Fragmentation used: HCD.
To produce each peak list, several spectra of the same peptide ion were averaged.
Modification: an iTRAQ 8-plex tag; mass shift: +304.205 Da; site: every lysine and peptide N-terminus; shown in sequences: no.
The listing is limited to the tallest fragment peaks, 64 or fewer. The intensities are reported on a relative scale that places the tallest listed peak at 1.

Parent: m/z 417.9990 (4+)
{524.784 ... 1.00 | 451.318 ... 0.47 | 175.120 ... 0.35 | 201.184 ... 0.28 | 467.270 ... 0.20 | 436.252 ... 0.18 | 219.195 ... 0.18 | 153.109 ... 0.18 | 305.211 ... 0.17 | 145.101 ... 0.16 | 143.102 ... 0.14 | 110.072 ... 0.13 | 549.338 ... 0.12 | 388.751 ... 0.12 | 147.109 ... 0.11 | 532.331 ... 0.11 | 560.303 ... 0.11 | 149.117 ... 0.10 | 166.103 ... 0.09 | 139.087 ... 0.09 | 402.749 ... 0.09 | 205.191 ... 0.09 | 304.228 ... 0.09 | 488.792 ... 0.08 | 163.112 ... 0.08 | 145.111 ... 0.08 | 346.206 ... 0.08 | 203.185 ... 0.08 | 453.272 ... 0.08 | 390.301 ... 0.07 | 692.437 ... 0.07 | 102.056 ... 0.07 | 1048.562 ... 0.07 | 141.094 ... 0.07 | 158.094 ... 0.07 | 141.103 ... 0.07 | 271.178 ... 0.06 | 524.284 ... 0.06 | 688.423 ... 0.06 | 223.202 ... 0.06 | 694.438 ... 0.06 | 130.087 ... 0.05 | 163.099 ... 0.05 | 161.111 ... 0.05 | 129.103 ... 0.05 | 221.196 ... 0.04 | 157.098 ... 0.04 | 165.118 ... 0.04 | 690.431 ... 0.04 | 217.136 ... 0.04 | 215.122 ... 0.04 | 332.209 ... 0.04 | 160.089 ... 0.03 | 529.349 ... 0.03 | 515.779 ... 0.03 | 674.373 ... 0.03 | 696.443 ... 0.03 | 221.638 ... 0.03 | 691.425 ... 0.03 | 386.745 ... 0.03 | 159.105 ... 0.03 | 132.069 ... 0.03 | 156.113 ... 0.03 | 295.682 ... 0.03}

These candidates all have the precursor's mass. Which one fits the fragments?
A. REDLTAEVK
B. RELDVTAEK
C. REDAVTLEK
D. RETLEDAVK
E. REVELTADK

The answer is D.

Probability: 0.99
Identified fragments:
451.318: y1
295.682: b2(2+)
346.206: b3(2+)
402.749: b4(2+)
467.270: b5(2+)
1048.562: b6
524.784: b6(2+)
560.303: b7(2+)
674.373: b3-NH3
515.779: b6-H2O(2+)
102.056: immonium E
305.211: cleaved tag